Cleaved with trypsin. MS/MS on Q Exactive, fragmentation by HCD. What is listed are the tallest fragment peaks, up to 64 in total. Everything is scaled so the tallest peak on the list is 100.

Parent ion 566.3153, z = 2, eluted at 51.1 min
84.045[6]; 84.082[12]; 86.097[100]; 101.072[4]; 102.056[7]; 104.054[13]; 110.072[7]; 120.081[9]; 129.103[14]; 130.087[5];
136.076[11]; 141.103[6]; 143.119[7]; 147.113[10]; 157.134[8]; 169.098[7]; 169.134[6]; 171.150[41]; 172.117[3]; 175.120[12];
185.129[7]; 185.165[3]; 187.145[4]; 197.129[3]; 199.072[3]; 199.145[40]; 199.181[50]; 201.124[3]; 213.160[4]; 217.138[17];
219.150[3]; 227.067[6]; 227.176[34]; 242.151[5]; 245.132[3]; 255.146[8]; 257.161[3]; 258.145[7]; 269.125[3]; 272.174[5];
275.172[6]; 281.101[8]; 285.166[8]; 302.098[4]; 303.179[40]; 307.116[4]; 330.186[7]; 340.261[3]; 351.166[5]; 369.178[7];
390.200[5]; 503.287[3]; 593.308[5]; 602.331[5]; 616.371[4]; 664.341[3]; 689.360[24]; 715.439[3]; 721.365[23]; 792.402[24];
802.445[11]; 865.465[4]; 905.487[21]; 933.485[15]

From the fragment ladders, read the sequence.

The neutral mass of the precursor (m/z 566.3153, 2+) is 1130.616 Da.

y series, read from the C-terminus, starting from water plus a proton (19.018):
y1 175.120: +156.102 = R
y2 303.179: +128.059 = Q
y? 602.331: +299.152 = a gap, perhaps L/I + W
y? 689.360: +87.029 = S
y? 802.445: +113.085 = L/I
y? 933.485: +131.040 = M
Remaining mass between the last y ion and MH+: 198.14 = possibly V + V

b ladder, starting at 1.007 for a proton, read from the N-terminus:
b2 199.145: +198.138 = possibly V + V
b3 330.186: +131.041 = M

So far the sequence reads <gap 198.138>MLS<gap 299.152>QR, with masses in place of the unread parts. L is written for L/I.

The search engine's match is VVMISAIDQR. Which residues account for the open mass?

- VV: calculated 198.137, observed 198.138
- AID: calculated 299.148, observed 299.152
Calculated mass 1130.612 Da; observed 1130.616 Da.

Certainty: confident, 99%
Peak identities: 84.05 [immonium Q-NH3] | 86.10 [immonium L/I] | 101.07 [immonium Q] | 104.05 [immonium M] | 157.13 [internal-AI-CO] | 171.15 [a2] | 175.12 [y1] | 185.13 [internal-AI] | 199.15 [b2] | 201.12 [internal-IS] | 217.14 [internal-MI-CO] | 245.13 [internal-MI] | 285.17 [y2-H2O] | 303.18 [y2] | 330.19 [b3] | 602.33 [y5] | 689.36 [y6] | 802.45 [y7] | 933.49 [y8]
Apparently also in the isolation window: LIIAGASAYPR (2+, m/z 566.33): 227.18 [b2] | 272.17 [y2] | 340.26 [b3] | 593.31 [y5] | 664.34 [y6] | 721.37 [y7] | 792.40 [y8] | 905.49 [y9]